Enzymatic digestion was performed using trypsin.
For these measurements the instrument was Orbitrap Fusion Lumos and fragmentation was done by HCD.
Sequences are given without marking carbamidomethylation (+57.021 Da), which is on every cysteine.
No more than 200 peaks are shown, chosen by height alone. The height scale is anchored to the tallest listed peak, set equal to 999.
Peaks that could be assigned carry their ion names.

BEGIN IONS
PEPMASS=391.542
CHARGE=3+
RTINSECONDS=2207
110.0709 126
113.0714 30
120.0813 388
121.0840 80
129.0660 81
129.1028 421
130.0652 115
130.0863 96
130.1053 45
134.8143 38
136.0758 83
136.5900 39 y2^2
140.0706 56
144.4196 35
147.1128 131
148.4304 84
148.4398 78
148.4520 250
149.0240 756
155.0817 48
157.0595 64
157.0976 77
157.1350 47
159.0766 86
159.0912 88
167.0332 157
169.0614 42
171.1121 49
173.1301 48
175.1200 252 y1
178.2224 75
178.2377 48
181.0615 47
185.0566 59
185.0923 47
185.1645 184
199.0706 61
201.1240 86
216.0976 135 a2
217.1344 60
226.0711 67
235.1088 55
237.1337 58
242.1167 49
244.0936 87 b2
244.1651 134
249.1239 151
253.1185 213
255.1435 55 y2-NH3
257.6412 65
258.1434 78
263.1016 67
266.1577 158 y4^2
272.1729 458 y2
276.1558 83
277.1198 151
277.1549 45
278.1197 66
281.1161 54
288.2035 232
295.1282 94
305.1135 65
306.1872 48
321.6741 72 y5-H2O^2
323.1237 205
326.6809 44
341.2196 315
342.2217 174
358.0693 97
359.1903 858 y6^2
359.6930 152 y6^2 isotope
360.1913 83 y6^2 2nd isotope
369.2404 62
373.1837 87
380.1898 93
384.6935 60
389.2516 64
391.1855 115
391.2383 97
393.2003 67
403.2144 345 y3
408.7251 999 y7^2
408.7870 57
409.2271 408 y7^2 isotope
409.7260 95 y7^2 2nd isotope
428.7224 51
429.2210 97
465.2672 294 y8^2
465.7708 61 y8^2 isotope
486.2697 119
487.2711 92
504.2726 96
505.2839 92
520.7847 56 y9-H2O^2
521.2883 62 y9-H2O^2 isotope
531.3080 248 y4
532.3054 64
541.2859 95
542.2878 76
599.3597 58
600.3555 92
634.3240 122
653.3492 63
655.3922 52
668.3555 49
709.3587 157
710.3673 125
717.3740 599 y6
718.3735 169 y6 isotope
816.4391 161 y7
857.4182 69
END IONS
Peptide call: NELVGEKMPR
Probability correct: 0.99
Formula: C49H85N15O16S
Matched intensity: 39%
Cleavages seen: 7 of 9
Neutral mass: 1171.604 Da